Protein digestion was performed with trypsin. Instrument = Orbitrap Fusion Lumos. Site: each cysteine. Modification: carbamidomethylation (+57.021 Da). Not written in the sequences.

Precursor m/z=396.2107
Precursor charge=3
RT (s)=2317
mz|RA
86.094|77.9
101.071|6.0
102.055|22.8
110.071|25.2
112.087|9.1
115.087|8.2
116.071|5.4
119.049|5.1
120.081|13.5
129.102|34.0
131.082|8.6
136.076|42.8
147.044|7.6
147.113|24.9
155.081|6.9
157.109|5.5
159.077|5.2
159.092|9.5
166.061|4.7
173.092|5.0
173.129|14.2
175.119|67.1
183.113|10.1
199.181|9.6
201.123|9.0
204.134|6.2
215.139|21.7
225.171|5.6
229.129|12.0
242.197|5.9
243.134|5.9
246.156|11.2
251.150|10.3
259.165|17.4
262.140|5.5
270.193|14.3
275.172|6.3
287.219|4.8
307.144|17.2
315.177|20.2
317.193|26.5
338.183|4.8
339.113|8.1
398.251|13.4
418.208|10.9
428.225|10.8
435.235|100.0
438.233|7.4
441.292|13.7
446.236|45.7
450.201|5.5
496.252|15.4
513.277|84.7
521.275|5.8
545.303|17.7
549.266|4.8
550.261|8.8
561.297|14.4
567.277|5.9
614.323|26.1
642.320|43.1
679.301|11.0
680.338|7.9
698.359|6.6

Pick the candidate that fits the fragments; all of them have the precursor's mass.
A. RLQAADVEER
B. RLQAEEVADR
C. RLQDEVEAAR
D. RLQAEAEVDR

C, sequence RLQDEVEAAR. Ion types: b and y; matched: 3 for A, 3 for B, 9 for C and 3 for D.

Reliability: very strong, 99%
Marked peaks: 86.094 is Imm-L/I | 101.071 is Imm-Q | 102.055 is Imm-E | 112.087 is Imm-R-NH3 | 157.109 is y1-H2O | 175.119 is y1 | 229.129 is y2-NH3 | 242.197 is a2 | 246.156 is y2 | 270.193 is b2 | 317.193 is y3 | 398.251 is b3 | 428.225 is y4-H2O | 446.236 is y4 | 496.252 is b4-NH3 | 513.277 is b4 | 545.303 is y5 | 614.323 is a5 | 642.320 is b5